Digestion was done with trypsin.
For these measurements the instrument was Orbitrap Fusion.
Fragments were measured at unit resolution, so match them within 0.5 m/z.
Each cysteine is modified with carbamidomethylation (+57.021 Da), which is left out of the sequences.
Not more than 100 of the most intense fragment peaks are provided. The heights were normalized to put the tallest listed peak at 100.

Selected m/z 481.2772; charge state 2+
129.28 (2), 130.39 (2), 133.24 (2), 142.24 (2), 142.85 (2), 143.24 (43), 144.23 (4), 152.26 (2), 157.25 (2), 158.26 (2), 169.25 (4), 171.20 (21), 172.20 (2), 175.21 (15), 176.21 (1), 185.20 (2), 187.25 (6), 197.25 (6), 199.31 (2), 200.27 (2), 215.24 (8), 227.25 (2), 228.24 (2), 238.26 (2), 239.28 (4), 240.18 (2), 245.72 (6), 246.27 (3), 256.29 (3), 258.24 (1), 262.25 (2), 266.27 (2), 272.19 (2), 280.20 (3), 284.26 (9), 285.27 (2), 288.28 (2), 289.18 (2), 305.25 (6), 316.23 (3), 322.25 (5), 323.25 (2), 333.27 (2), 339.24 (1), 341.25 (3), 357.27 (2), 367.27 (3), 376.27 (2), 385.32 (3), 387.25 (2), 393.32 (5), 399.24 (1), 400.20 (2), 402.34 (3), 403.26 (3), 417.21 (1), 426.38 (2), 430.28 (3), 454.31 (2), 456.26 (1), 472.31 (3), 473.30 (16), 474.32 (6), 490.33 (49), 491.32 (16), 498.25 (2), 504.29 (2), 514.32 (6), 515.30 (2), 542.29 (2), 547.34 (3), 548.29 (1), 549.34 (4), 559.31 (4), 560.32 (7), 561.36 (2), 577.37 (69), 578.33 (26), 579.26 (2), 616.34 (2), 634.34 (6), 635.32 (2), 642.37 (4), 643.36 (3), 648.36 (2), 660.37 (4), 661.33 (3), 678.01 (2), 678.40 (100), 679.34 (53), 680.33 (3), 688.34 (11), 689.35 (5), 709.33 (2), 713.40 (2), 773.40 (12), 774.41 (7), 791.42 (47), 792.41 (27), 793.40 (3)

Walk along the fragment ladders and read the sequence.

In neutral form, the 2+ precursor at m/z 481.2772 has a mass of 960.540 Da.

Reading from the C-terminal end, the y series starts at water plus a proton (19.018):
y1 175.21: +156.19 = R
y2 322.25: +147.04 = F
y3 393.32: +71.07 = A
y4 490.33: +97.01 = P
y5 577.37: +87.04 = S
y6 678.40: +101.03 = T
y7 791.42: +113.02 = L/I
The whole peptide (MH+) lies 170.13 above the last y ion, matching possibly A + V, or G + L/I

b ladder (N-terminus first), start = proton (1.007):
b2 171.20: +170.19 = possibly A + V, or G + L/I
b3 284.26: +113.06 = L/I
b4 385.32: +101.06 = T

These singly charged ions give only part of the sequence: <gap 170.19>LTSPAFR. L is written for L/I.

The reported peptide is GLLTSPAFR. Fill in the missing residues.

GL accounts for the 170.19 gap (calc. 170.106).
Total: 960.539 Da calculated, 960.540 Da from the precursor.

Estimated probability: 0.99
Annotated peaks: {"y(6)": 678.40, "y(5)": 577.37, "y(6) isotope": 679.34, "y(4)": 490.33, "y(7)": 791.42, "a(2)": 143.24, "y(7) isotope": 792.41, "y(5) isotope": 578.33, "b(2)": 171.20, "y(4) isotope": 491.32, "y(1)": 175.21, "y(7)-H2O": 773.40, "b(3)": 284.26, "y(5)-NH3": 560.32, "y(2)-NH3": 305.25, "y(2)": 322.25, "y(3)": 393.32, "y(5)-H2O": 559.31, "y(6)-H2O": 660.37, "a(3)": 256.29, "b(4)-H2O": 367.27, "b(4)": 385.32, "y(5)-NH3 isotope": 561.36}